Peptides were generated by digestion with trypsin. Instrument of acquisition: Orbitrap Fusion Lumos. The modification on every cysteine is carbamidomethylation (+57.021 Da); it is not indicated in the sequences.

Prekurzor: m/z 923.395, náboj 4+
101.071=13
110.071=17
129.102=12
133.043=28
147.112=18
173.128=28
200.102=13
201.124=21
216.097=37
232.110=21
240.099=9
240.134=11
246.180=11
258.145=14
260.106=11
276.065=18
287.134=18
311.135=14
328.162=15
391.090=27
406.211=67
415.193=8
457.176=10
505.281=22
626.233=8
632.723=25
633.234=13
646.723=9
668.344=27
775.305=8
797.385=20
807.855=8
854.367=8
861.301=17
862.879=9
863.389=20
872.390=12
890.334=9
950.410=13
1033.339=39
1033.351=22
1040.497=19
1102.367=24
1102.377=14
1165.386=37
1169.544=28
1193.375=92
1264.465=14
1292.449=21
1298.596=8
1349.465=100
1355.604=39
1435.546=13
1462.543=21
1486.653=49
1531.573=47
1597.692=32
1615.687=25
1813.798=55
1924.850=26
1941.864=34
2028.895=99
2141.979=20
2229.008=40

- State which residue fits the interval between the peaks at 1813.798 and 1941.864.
  The step is 128.066; glutamine (Q) has residue mass 128.059 and matches it.

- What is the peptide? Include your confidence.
  CDDWFHGDCVGLSLSQAQQMGEEDKEYVCVK
Estimated confidence: 99%

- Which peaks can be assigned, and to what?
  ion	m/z
y1+	147.11
y2+	246.18
y3+	406.21
y4+	505.28
y5+	668.34
y6+	797.39
y8+	1040.50
y9+	1169.54
y10+	1298.60
y11+	1355.60
y12+	1486.65
y13++	807.86
y15+	1813.80
y16+	1941.86
y17+	2028.90
y18+	2141.98
y19+	2229.01
b2+	276.07
b3+	391.09
b6+	861.30
b8+	1033.35
b9+	1193.38
b10+	1292.45
b10++	646.72
b11+	1349.47
b12+	1462.54
b13++	775.31
y1-H2O+	129.10
y13-NH3+	1597.69
y14-H2O++	862.88
y14-NH3++	863.39
y16-NH3+	1924.85
b13-H2O+	1531.57
a1+	133.04
a9+	1165.39
internal LS-CO	173.13
internal QA	200.10
internal LS	201.12
internal SQ	216.10
internal CV-CO	232.11
internal KE-H2O	240.13
internal KE	258.15
internal CV	260.11
internal SQA	287.13
internal QAQ	328.16
internal SQAQ	415.19
imm Q	101.07
imm H	110.07

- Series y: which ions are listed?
  y1, y2, y3, y4, y5, y6, y8, y9, y10, y11, y12, y13, y15, y16, y17, y18 and y19.

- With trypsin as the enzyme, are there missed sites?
  The enzyme failed to cut after K25, giving a count of 1.

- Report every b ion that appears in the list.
  b2, b3, b6, b8, b9, b10, b11, b12 and b13.

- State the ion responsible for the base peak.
  m/z 1349.465 is assigned as b11+, that is, the first 11 residues (CDDWFHGDCVG), charge 1+.